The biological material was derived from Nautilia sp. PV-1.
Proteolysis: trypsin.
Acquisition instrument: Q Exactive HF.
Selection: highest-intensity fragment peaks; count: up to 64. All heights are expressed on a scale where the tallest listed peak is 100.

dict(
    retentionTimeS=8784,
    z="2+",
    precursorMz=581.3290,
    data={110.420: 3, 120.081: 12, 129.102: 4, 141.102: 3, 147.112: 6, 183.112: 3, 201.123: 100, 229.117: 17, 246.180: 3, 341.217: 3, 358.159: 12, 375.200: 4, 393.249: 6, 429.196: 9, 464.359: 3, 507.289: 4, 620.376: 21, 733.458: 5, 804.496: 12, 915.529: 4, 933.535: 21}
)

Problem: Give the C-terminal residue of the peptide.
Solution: Lysine (K)

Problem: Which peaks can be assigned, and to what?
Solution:
| m/z | ion |
|---|---|
| 147.112 | y1 +K |
| 246.180 | y2 +V |
| 393.249 | y3 +F |
| 507.289 | y4 +N |
| 620.376 | y5 +L |
| 733.458 | y6 +I |
| 804.496 | y7 +A |
| 933.535 | y8 +E |
| 229.117 | b2 +DI |
| 358.159 | b3 +E |
| 429.196 | b4 +A |
| 129.102 | y1-H2O |
| 915.529 | y8-H2O |
| 201.123 | a2 |
| 341.217 | int(ILN) |
| 375.200 | int(LNF) |
| 120.081 | immonium F |

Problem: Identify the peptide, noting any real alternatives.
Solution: DIEAILNFVK [99%]

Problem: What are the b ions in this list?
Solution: b2, b3 and b4.

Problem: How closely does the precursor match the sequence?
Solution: The calculated m/z comes out at 581.3293, for an error of -0.6 ppm.

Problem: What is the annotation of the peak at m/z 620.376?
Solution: m/z 620.376 is identified as y5, representing the last 5 residues (LNFVK), charge 1+.

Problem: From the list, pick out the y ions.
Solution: y1, y2, y3, y4, y5, y6, y7 and y8.